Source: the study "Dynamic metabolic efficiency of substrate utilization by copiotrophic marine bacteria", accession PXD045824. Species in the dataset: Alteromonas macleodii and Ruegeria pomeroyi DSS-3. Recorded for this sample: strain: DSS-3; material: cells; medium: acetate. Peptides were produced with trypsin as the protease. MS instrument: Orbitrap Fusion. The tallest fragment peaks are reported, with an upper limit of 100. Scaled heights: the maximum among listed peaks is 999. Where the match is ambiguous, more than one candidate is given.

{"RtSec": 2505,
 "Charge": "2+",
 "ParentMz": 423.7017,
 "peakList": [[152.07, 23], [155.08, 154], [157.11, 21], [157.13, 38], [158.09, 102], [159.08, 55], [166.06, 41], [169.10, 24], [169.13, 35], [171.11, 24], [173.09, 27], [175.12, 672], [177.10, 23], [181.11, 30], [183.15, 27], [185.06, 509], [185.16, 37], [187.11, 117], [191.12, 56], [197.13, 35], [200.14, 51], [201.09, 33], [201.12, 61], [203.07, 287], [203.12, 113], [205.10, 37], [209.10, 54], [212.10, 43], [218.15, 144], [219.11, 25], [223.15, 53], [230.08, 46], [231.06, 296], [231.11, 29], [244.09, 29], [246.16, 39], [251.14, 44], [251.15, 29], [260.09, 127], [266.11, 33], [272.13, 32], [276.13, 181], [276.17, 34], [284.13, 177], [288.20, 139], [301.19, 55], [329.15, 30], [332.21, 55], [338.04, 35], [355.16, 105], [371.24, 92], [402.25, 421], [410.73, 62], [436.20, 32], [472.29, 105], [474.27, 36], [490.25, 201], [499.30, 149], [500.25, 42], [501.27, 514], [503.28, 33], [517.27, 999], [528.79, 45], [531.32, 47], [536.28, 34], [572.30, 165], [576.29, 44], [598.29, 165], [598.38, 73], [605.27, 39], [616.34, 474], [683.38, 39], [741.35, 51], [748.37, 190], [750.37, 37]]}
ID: DDVDNLR
Est. probability: 99%
Theoretical neutral mass: 845.3879 Da; Precursor error: +1.1 ppm; Explained intensity: 41%; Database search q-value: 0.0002; Protein match: Aminomethyl transferase family protein (SPO1628, Q5LSY6); Protein's organism: Ruegeria pomeroyi; Neutral mass: 845.389 Da
Peak identities: 157.11 y1-H2O+, 158.09 y1-NH3+, 175.12 y1+, 203.07 a2+, 230.08 int(DN), 231.06 b2+, 288.20 y2+, 329.15 int(VDN), 402.25 y3+, 500.25 y4-NH3+, 517.27 y4+, 616.34 y5+